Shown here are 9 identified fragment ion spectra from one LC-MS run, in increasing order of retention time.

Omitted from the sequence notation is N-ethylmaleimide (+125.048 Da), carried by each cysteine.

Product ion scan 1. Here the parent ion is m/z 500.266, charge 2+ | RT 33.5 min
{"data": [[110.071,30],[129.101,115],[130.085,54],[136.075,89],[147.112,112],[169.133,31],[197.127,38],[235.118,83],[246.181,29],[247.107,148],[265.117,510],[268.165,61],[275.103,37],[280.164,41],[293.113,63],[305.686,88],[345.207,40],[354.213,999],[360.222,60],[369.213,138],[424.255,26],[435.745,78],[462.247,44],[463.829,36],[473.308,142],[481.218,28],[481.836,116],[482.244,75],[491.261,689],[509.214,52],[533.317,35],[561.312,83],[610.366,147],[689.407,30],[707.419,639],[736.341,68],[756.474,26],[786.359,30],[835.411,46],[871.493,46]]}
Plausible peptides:
#1 EYPHLNVK [99%]
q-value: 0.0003
Labelled peaks: 110.071 is immonium H, 129.101 is y1-H2O, 130.085 is y1-NH3, 136.075 is immonium Y, 147.112 is y1, 235.118 is int. PH, 246.181 is y2, 265.117 is a2, 275.103 is b2-H2O, 293.113 is b2, 305.686 is y5²⁺, 354.213 is y6²⁺, 360.222 is y3, 435.745 is y7²⁺, 462.247 is int. PHLN, 473.308 is y4, 491.261 is parent-H2O²⁺, 509.214 is b4-H2O, 561.312 is int. PHLNV, 610.366 is y5, 707.419 is y6, 736.341 is b6-H2O, 835.411 is b7-H2O

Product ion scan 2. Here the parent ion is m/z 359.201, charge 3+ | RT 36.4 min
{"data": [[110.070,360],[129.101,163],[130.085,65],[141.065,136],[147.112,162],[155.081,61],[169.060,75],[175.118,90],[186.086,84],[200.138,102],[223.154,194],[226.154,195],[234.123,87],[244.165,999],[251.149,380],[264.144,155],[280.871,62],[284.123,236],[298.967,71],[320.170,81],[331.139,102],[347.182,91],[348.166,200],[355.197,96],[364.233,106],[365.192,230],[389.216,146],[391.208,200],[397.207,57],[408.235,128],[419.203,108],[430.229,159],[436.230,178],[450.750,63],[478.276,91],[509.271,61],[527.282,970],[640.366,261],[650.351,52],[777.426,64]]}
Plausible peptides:
#1 ANLHIPGEPK [99%]
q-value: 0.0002
Labelled peaks: 110.070 is immonium H, 129.101 is y1-H2O, 130.085 is y1-NH3, 147.112 is y1, 155.081 is int. PG, 169.060 is b2-NH3, 186.086 is b2, 223.154 is int. LH-CO, 226.154 is y2-H2O, 244.165 is y2, 251.149 is int. LH, 264.144 is y5²⁺, 284.123 is int. PGE, 355.197 is y3-H2O, 364.233 is int. LHI, 365.192 is int. NLH, 389.216 is y7²⁺, 397.207 is int. IPGE, 408.235 is a4, 419.203 is b4-NH3, 430.229 is y4, 436.230 is b4, 478.276 is int. NLHI, 509.271 is y5-H2O, 527.282 is y5, 640.366 is y6, 777.426 is y7

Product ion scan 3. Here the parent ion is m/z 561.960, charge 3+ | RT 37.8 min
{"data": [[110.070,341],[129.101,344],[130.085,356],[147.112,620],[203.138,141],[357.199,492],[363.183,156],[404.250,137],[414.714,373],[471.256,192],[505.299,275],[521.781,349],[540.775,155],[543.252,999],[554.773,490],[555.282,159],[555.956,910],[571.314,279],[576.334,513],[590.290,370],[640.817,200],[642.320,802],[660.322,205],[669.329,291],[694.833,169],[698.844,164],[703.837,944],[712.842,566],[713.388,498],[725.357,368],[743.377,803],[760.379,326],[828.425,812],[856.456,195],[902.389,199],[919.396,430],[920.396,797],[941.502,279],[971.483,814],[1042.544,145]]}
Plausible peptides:
#1 RGDVDVTIDHATGSIK [99%]
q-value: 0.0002
Labelled peaks: 110.070 is immonium H, 129.101 is y1-H2O, 130.085 is y1-NH3, 147.112 is y1, 357.199 is y7²⁺, 363.183 is b7-H2O²⁺, 404.250 is y4, 414.714 is y8²⁺, 471.256 is y9²⁺, 505.299 is y5, 521.781 is y10²⁺, 543.252 is b5, 554.773 is b10²⁺, 555.956 is parent-H2O³⁺, 571.314 is y11²⁺, 576.334 is y6, 590.290 is b11²⁺, 640.817 is b12²⁺, 642.320 is b6, 660.322 is b13-H2O²⁺, 669.329 is b13²⁺, 703.837 is b14-H2O²⁺, 712.842 is b14²⁺, 713.388 is y7, 725.357 is b7-H2O, 743.377 is b7, 760.379 is b15-H2O²⁺, 828.425 is y8, 856.456 is b8, 941.502 is y9, 971.483 is b9, 1042.544 is y10

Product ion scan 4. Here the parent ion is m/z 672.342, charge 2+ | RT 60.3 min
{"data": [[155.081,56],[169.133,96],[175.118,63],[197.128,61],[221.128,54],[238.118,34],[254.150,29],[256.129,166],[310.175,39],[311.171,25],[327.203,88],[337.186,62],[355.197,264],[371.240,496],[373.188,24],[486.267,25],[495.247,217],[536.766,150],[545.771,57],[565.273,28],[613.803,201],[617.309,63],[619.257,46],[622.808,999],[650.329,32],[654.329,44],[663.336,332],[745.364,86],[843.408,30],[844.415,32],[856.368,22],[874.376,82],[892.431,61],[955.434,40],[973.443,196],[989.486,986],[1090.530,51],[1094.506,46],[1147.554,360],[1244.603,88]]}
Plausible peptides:
#1 VPGTPFQMDPVR [99%]
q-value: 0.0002
Labelled peaks: 155.081 is int. PG, 169.133 is a2, 175.118 is y1, 197.128 is b2, 238.118 is int. PGT-H2O, 254.150 is b3, 256.129 is int. PGT, 327.203 is a4, 337.186 is b4-H2O, 355.197 is b4, 371.240 is y3, 373.188 is y6²⁺, 486.267 is y4, 495.247 is y8²⁺, 536.766 is y9-H2O²⁺, 545.771 is y9²⁺, 565.273 is y10-H2O²⁺, 613.803 is y11-H2O²⁺, 617.309 is y5, 619.257 is int. PFQMD, 622.808 is y11²⁺, 663.336 is parent-H2O²⁺, 745.364 is y6, 892.431 is y7, 955.434 is b9-H2O, 973.443 is b9, 989.486 is y8, 1090.530 is y9, 1147.554 is y10, 1244.603 is y11

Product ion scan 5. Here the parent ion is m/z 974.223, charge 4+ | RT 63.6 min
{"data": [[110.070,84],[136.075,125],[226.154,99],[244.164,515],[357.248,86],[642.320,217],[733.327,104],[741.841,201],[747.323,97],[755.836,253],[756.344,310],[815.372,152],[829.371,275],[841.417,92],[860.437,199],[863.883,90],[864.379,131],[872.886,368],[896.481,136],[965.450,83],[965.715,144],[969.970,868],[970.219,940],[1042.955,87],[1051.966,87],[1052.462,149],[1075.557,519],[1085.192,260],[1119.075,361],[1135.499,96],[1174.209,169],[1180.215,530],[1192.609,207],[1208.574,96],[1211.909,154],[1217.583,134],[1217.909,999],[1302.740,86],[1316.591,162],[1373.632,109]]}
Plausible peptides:
#1 QRLEDNPANYDGHFSPSSSPSYAATSYIRPVELPK [90%]
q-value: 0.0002
Labelled peaks: 110.070 is immonium H, 136.075 is immonium Y, 226.154 is y2-H2O, 244.164 is y2, 357.248 is y3, 642.320 is b5, 747.323 is b13-NH3²⁺, 755.836 is b13²⁺, 756.344 is b13²⁺+i, 829.371 is b14²⁺, 863.883 is b15-H2O²⁺, 864.379 is b15-NH3²⁺, 872.886 is b15²⁺, 896.481 is y16²⁺, 969.970 is parent-NH3⁴⁺, 970.219 is parent-NH3⁴⁺+i, 1042.955 is b19-H2O²⁺, 1051.966 is b19²⁺, 1052.462 is b19²⁺+i, 1075.557 is y20²⁺, 1119.075 is y21²⁺, 1135.499 is b21-NH3²⁺, 1192.609 is y22²⁺, 1217.583 is b33³⁺, 1302.740 is y11, 1316.591 is b11

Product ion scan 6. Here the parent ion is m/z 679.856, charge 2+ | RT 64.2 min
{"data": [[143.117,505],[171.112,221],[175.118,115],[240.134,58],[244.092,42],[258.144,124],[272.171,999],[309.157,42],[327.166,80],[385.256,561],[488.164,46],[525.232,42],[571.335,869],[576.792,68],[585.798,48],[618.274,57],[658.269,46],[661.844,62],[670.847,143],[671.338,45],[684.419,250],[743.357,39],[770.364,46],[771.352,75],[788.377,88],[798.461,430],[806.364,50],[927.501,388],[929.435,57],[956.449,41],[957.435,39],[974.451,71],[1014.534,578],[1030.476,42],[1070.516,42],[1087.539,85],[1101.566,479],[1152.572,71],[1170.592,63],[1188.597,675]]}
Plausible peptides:
#1 GLSSSENIWLPR [99%]
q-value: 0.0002
Labelled peaks: 143.117 is a2, 171.112 is b2, 175.118 is y1, 240.134 is b3-H2O, 244.092 is int. EN, 258.144 is b3, 272.171 is y2, 327.166 is b4-H2O, 385.256 is y3, 571.335 is y4, 585.798 is y10-H2O²⁺, 658.269 is b7-NH3, 670.847 is parent-H2O²⁺, 671.338 is parent-NH3²⁺, 684.419 is y5, 770.364 is b8-H2O, 771.352 is b8-NH3, 788.377 is b8, 798.461 is y6, 927.501 is y7, 956.449 is b9-H2O, 957.435 is b9-NH3, 974.451 is b9, 1014.534 is y8, 1070.516 is b10-NH3, 1087.539 is b10, 1101.566 is y9, 1170.592 is y10-H2O, 1188.597 is y10

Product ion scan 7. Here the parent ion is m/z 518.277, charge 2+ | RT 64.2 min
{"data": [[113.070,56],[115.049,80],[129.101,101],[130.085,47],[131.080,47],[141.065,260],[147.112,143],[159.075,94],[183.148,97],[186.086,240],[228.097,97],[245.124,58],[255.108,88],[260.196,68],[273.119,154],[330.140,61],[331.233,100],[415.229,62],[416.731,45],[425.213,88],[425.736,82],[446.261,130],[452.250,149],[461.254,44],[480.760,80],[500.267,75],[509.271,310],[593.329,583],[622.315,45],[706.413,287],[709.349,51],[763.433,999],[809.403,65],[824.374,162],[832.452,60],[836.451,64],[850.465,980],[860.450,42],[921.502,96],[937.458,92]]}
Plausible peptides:
#1 GGASGLFDALK [99%]
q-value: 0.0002
Labelled peaks: 115.049 is b2, 129.101 is y1-H2O, 130.085 is y1-NH3, 131.080 is int. AS-CO, 141.065 is int. AS-H2O, 147.112 is y1, 159.075 is int. AS, 186.086 is b3, 245.124 is a4, 255.108 is b4-H2O, 260.196 is y2, 273.119 is b4, 330.140 is b5, 331.233 is y3, 416.731 is y8-H2O²⁺, 425.213 is b6-H2O, 425.736 is y8²⁺, 446.261 is y4, 452.250 is y9-H2O²⁺, 461.254 is y9²⁺, 480.760 is y10-H2O²⁺, 509.271 is parent-H2O²⁺, 593.329 is y5, 706.413 is y6, 763.433 is y7, 832.452 is y8-H2O, 850.465 is y8, 921.502 is y9

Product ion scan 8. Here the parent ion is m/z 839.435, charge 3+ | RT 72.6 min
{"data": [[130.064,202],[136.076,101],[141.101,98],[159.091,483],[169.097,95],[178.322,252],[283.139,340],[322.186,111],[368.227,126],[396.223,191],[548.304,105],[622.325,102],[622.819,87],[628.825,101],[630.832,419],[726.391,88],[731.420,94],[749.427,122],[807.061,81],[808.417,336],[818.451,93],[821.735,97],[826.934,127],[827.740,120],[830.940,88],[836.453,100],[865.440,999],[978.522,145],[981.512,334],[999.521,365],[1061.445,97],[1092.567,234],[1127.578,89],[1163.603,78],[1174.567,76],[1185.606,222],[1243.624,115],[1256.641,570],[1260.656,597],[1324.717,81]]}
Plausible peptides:
#1 ALHVQSLSYWAPANIGPYSQSVK [99%]
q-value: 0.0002
Labelled peaks: 136.076 is immonium Y, 141.101 is int. AP-CO, 159.091 is immonium W, 169.097 is int. AP, 283.139 is int. PAN, 322.186 is b3, 396.223 is int. PANI, 548.304 is y5, 622.325 is y12-NH3²⁺, 628.825 is b11²⁺, 630.832 is y12²⁺, 731.420 is b7-H2O, 749.427 is b7, 808.417 is y7, 818.451 is b8-H2O, 836.453 is b8, 865.440 is y8, 978.522 is y9, 981.512 is b9-H2O, 999.521 is b9, 1092.567 is y10, 1163.603 is y11, 1185.606 is b10, 1243.624 is y12-NH3, 1256.641 is b11, 1260.656 is y12

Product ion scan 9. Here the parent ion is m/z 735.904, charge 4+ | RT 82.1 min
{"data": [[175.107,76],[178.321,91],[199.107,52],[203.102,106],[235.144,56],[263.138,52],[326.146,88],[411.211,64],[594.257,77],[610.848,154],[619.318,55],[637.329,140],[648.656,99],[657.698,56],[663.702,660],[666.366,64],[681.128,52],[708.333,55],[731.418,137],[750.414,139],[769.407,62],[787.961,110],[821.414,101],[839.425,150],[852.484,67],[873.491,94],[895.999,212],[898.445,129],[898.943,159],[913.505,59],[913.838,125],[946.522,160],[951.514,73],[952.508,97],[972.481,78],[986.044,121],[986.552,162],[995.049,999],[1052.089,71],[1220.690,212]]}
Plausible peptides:
#1 TTPNNPTLIPTSELLQPHISHTFLIR [90%]
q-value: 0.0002
Labelled peaks: 175.107 is a2, 199.107 is int. TP, 203.102 is b2, 326.146 is int. PNN, 610.848 is y10²⁺, 637.329 is int. PNNPTL, 663.702 is y17³⁺, 666.366 is y11-NH3²⁺, 708.333 is b7-H2O, 731.418 is y12²⁺, 787.961 is y13²⁺, 821.414 is b8-H2O, 839.425 is b8, 852.484 is y14²⁺, 873.491 is y7, 895.999 is y15²⁺, 913.505 is y24³⁺, 913.838 is y24³⁺+i, 946.522 is y16²⁺, 952.508 is b9, 986.044 is y17-H2O²⁺, 986.552 is y17-H2O²⁺+i, 995.049 is y17²⁺, 1220.690 is y10

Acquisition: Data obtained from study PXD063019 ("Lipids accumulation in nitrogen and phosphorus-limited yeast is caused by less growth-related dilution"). Species in the dataset: Yarrowia lipolytica and Rhodotorula toruloides. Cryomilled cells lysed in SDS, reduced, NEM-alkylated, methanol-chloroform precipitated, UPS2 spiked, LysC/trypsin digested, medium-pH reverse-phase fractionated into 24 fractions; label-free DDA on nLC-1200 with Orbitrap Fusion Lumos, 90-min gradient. Sample details: strain: IFO0880; material: cells; method: label-free data-dependent acquisition, Orbitrap Fusion Lumos. The peptides result from digestion with trypsin. Fragmentation | HCD.